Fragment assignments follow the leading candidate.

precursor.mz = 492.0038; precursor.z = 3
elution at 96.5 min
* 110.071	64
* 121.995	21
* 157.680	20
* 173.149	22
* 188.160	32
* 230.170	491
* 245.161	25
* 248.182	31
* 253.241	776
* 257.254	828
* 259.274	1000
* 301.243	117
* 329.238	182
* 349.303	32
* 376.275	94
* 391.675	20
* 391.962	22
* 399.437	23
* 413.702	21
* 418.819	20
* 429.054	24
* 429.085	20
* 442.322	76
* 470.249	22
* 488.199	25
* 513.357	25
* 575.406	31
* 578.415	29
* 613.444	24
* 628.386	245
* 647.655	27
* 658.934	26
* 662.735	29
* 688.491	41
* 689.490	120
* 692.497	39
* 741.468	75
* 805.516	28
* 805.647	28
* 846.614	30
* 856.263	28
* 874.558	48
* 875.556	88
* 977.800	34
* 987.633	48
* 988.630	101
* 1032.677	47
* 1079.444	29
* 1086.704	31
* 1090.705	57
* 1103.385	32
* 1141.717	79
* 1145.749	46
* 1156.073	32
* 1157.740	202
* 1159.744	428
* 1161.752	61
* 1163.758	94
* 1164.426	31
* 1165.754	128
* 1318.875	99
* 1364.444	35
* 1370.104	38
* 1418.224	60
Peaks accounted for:
230.17,cleaved tag
301.24,a(1)
329.24,b(1)
376.28,y(1)
442.32,b(2)
513.36,b(3)
628.39,b(4)
741.47,b(5)
846.61,y(3)
1032.68,y(5)
Best match: (tmt)-VIADIK(tmt)K(tmt)
Match probability: 85%
Alternatives: (tmt)-VLADIK(tmt)K(tmt) (prob. 5%)
The I/L forms fit the peaks equally well.
PTMs: a TMT 6/10/11-plex tag on the N-terminus, a TMT 6/10/11-plex tag on K6 and a TMT 6/10/11-plex tag on K7 | Elemental formula: C60[13C]12H127N12[15N]3O16 | Mass error: -0.2 ppm | Matched intensity: 21% | Bonds covered: 6 of 6 | Measured neutral mass: 1472.990 Da | Order not shown by the fragments: none

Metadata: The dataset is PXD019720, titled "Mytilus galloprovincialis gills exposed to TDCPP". The sample analysed here came from Mytilus galloprovincialis. Proteolysis was carried out with trypsin. Measured on LTQ Orbitrap Elite.